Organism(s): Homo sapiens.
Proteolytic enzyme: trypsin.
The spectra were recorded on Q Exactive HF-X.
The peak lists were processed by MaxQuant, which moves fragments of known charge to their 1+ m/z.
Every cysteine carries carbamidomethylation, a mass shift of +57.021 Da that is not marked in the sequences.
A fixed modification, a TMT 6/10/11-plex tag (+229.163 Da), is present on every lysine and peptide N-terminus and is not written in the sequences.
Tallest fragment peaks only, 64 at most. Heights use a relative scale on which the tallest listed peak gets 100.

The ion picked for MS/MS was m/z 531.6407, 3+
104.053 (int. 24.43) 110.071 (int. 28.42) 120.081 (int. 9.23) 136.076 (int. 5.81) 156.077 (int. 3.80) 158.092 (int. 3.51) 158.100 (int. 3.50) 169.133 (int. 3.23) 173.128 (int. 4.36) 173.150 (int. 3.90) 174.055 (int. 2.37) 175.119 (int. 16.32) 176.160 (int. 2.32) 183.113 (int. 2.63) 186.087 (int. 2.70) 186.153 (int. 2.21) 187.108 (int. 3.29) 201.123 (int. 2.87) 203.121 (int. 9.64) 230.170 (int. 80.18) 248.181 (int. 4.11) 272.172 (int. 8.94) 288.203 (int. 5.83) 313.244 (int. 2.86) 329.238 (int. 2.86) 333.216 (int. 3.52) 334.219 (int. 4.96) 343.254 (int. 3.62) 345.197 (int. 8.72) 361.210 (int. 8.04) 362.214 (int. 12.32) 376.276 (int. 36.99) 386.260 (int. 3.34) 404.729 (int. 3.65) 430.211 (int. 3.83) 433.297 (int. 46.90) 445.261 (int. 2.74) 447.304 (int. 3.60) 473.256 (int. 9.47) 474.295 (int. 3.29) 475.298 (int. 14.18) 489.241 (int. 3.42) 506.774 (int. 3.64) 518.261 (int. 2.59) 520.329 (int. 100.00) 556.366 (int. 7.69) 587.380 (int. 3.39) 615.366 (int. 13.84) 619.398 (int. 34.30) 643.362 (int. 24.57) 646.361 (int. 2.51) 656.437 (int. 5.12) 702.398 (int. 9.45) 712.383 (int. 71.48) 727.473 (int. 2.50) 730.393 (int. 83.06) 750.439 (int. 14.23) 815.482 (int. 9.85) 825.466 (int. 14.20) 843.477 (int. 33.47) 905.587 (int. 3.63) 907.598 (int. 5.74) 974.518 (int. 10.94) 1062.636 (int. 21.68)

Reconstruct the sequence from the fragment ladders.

The precursor m/z of 531.6407 at charge 3+ translates to a neutral mass of 1591.900 Da.

The y series is read from the C-terminus and starts from water plus a proton (19.018):
y1 376.276: +357.258 = K(+229.16)
y2 433.297: +57.021 = G
y3 520.329: +87.032 = S
y4 619.398: +99.069 = V
y5 750.439: +131.041 = M
Going from the last y ion to the whole peptide (MH+): 842.47 = a gap (residues unknown)

b ladder as read from the N-terminus, with a proton (1.007) as the base:
b1 345.197: +344.190 = D with the terminal +229.16
b2 473.256: +128.059 = Q
b4 643.362: +170.106 = perhaps A + V, or G + L/I (order unknown)
b5 730.393: +87.031 = S
b6 843.477: +113.084 = L/I
b7 974.518: +131.041 = M

The steps fix DQ<gap 170.106>SLMVSGK, where a mass stands for residues that they leave open. Each L may be isoleucine.

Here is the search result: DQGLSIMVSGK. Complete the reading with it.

Gap 170.106 -> GL (170.106)
The peptide's calculated mass is 1591.901 Da.

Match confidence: confident, 99%
Fragment ions: immonium M 104.053 | internal-QG-CO 158.092 | internal-LS-CO 173.128 | internal-LS-H2O 183.113 | internal-QG 186.087 | internal-VS 187.108 | internal-LS 201.123 | intact tag 230.170 | b1 345.197 | y1 376.276 | y2 433.297 | a2 445.261 | b2 473.256 | y3 520.329 | a4 615.366 | y4 619.398 | b4 643.362 | a5 702.398 | b5-H2O 712.383 | b5 730.393 | y5 750.439 | a6 815.482 | b6-H2O 825.466 | b6 843.477 | b7 974.518